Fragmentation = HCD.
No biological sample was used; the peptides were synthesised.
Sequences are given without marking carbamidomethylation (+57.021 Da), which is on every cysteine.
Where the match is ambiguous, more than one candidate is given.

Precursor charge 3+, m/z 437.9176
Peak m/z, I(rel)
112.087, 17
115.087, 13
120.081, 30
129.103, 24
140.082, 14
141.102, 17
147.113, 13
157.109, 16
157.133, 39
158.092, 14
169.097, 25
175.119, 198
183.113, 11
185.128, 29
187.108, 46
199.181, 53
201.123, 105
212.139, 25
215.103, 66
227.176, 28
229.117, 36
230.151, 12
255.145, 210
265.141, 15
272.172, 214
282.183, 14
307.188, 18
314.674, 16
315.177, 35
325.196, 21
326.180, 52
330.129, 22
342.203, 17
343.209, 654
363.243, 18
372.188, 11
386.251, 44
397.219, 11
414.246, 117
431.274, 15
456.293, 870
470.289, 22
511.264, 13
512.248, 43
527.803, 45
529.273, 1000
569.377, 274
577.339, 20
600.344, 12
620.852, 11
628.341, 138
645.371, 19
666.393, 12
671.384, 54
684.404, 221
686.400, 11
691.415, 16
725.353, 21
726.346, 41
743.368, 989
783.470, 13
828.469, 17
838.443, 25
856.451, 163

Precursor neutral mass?
The neutral mass is 1310.731 Da, from (m/z − 1.00728) × 3.

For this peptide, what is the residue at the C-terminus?
Arginine, i.e. R.

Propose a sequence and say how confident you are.
RASVDVDLLAPR (99%)

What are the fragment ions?
112.087: imm. R-NH3 | 141.102: internal AP-CO | 157.109: y1-H2O | 157.133: internal LA-CO | 158.092: b3^2+ | 169.097: internal AP | 175.119: y1 | 185.128: internal LA | 187.108: internal SV | 199.181: internal LL-CO | 201.123: internal DL-CO | 215.103: internal VD | 227.176: internal LL | 229.117: internal DL | 255.145: y2-NH3 | 265.141: b5^2+ | 272.172: y2 | 282.183: internal LAP | 314.674: b6^2+ | 315.177: b3 | 325.196: y3-H2O | 326.180: y3-NH3 | 330.129: internal DVD | 342.203: internal DLL | 343.209: y3 | 372.188: b7^2+ | 386.251: a4 | 397.219: b4-NH3 | 414.246: b4 | 456.293: y4 | 511.264: b5-H2O | 512.248: b5-NH3 | 529.273: b5 | 569.377: y5 | 600.344: a6 | 628.341: b6 | 666.393: y6-H2O | 684.404: y6 | 725.353: b7-H2O | 726.346: b7-NH3 | 743.368: b7 | 783.470: y7 | 838.443: b8-H2O | 856.451: b8

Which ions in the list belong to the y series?
y1, y2, y3, y4, y5, y6 and y7.

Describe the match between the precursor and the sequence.
Calculation gives m/z 437.9175, hence an error of +0.2 ppm.

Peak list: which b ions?
b3, b4, b5, b6, b7 and b8.